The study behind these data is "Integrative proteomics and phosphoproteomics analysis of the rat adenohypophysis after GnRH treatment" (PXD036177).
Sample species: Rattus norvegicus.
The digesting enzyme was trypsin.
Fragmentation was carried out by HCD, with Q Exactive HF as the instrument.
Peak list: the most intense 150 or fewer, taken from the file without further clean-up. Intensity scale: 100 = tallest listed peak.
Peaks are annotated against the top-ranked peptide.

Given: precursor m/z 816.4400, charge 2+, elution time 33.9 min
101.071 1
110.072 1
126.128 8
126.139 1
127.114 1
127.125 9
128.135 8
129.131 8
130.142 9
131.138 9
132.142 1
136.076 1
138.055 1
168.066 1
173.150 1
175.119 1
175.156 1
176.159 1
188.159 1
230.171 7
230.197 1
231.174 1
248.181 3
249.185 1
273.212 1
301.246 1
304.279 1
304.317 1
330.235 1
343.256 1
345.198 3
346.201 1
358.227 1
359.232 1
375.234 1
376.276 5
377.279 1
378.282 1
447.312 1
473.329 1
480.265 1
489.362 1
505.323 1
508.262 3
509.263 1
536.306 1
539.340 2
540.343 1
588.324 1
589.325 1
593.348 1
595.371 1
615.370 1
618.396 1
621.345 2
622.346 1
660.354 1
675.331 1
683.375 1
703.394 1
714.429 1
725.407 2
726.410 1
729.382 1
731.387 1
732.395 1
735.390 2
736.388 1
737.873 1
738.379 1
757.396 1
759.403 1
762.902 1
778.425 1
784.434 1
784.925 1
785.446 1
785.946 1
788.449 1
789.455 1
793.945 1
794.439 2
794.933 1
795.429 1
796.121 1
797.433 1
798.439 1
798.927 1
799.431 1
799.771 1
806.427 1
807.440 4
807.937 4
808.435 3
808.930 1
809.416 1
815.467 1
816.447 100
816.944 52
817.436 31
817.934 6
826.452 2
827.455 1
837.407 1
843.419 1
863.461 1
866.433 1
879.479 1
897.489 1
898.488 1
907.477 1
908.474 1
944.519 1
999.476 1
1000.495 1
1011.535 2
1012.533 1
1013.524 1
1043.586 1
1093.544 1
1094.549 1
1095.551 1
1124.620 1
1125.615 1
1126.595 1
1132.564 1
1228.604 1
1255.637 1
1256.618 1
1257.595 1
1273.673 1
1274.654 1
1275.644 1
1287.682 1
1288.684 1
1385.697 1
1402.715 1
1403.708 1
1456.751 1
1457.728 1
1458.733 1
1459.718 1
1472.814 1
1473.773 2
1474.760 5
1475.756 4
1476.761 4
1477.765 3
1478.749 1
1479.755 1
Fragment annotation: reporter ion 126.128 | reporter ion 127.125 | reporter ion 128.135 | reporter ion 129.131 | reporter ion 130.142 | reporter ion 131.138 | reporter ion M+1 132.142 | Imm-Y 136.076 | intact tag 230.171 | intact tag M+1 231.174 | b1 345.198 | b1 M+1 346.201 | y1 376.276 | y1 M+1 377.279 | y1 M+2 378.282 | a2 480.265 | b2 508.262 | b2 M+1 509.263 | y2 539.340 | y2 M+1 540.343 | a3 593.348 | b3 621.345 | b3 M+1 622.346 | y4 725.407 | y4 M+1 726.410 | b4 735.390 | b4 M+1 736.388 | b5 806.427 | precursor-H2O(2+) 807.440 | precursor-NH3(2+) 807.937 | precursor-NH3(2+) M+1 808.435 | precursor-NH3(2+) M+2 808.930 | y5 826.452 | y5 M+1 827.455 | y6-H2O 879.479 | y6 897.489 | y6 M+1 898.488 | b6 907.477 | b6 M+1 908.474 | y7 1011.535 | y7 M+1 1012.533 | b8 1093.544 | b8 M+1 1094.549 | b8 M+2 1095.551 | y8 1124.620 | y8 M+1 1125.615 | a9 1228.604 | b9 1256.618 | y9 1287.682 | y9 M+1 1288.684
Best candidate: [+229.1629]-DYLNATGEYK[+229.1629]
Posterior probability: 0.99
PTMs: a TMT 6/10/11-plex tag on the N-terminus and a TMT 6/10/11-plex tag on K10
Formula: C68[13C]8H116N14[15N]2O23
Monoisotopic mass: 1630.8608 Da
Mass error: +2.8 ppm
Intensity explained: 31%
Bonds covered: 8 of 9
Protein: Nicotinamide-nucleotide adenylyltransferase (Nmnat1, A0A8I6ANE3)
Protein positions: 91-100
Species: Rattus norvegicus